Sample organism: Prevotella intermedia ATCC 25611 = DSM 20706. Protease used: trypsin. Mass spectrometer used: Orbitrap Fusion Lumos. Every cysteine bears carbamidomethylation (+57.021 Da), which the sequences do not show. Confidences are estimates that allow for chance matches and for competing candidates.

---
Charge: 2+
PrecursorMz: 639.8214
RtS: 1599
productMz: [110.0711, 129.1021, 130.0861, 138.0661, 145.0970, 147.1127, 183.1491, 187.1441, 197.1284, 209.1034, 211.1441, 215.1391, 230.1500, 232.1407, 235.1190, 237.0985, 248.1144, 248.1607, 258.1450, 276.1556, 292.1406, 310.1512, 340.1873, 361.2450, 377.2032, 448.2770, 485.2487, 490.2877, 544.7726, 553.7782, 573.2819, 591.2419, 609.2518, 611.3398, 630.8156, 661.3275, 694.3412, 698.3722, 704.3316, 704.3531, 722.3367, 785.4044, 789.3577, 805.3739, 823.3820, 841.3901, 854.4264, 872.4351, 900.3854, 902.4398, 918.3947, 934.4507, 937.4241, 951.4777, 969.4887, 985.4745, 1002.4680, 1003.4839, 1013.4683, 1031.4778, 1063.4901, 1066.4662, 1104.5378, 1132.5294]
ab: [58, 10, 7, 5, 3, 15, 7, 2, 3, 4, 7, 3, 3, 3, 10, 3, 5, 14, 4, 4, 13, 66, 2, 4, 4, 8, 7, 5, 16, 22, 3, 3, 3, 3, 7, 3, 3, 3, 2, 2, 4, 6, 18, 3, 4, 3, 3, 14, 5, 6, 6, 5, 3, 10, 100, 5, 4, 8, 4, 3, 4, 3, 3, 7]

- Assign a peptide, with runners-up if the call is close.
  * TAHPSSSYSLTK | 0.99

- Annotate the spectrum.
  110.0711 immonium H | 129.1021 y1-H2O | 130.0861 y1-NH3 | 145.0970 a2 | 147.1127 y1 | 187.1441 int LT-CO | 197.1284 int LT-H2O | 209.1034 int AH | 215.1391 int LT | 230.1500 y2-H2O | 235.1190 int HP | 248.1607 y2 | 292.1406 b3-H2O | 310.1512 b3 | 361.2450 y3 | 448.2770 y4 | 485.2487 y9^2 | 544.7726 y10-H2O^2 | 553.7782 y10^2 | 609.2518 int PSSSYS | 611.3398 y5 | 630.8156 precursor-H2O^2 | 698.3722 y6 | 785.4044 y7 | 854.4264 y8-H2O | 872.4351 y8 | 900.3854 b9-H2O | 918.3947 b9 | 951.4777 y9-H2O | 969.4887 y9 | 1003.4839 a10 | 1013.4683 b10-H2O | 1031.4778 b10 | 1104.5378 a11 | 1132.5294 b11